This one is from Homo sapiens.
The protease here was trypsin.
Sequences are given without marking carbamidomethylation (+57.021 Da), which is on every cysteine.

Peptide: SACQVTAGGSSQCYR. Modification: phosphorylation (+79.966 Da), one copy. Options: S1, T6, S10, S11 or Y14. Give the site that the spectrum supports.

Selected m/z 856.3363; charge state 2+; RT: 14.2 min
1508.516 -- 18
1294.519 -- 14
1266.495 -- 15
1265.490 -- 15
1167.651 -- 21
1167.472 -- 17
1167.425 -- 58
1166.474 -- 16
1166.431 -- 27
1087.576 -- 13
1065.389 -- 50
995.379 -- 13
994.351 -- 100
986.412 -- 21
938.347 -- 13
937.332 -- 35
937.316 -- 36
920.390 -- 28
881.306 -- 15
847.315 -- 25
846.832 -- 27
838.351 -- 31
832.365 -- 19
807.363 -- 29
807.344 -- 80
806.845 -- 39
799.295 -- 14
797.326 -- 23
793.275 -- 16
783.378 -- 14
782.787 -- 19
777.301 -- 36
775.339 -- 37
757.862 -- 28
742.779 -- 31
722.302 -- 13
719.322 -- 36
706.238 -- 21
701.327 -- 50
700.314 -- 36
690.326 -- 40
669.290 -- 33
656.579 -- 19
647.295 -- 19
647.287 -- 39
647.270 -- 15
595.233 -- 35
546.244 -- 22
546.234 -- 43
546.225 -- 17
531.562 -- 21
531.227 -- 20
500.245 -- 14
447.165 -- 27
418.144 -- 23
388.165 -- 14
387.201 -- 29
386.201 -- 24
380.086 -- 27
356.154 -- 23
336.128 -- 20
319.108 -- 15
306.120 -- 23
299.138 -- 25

Site: Y14. Peptide: SACQVTAGGSSQCY[Phospho]R. Modification at Y14 explains y2 at 418.144, y4 at 706.238 and b13 at 1294.519; modification at S11 does not. y2 at 418.144, y4 at 706.238 and y5 at 793.275 will fit Y14 but will not fit S10. Y14, not T6, is consistent with b6 at 647.287, y8 at 994.351 and y9 at 1065.389.

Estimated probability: 99%
Fragment matches: 994.351 [y8]; 807.344 [p-H3PO4^2]; 1065.389 [y9]; 546.234 [b5]; 647.287 [b6]; 775.339 [b8]; 777.301 [y13^2]; 937.316 [y7]; 700.314 [b7-H2O]; 1166.431 [y10]; 447.165 [b4]; 847.315 [p-H2O^2]; 418.144 [y2]; 706.238 [y4]; 832.365 [b9]; 793.275 [y5]; 319.108 [b3]; 1266.495 [y11 M+1]; 1265.490 [y11]; 1294.519 [b13]; 388.165 [internal CQV]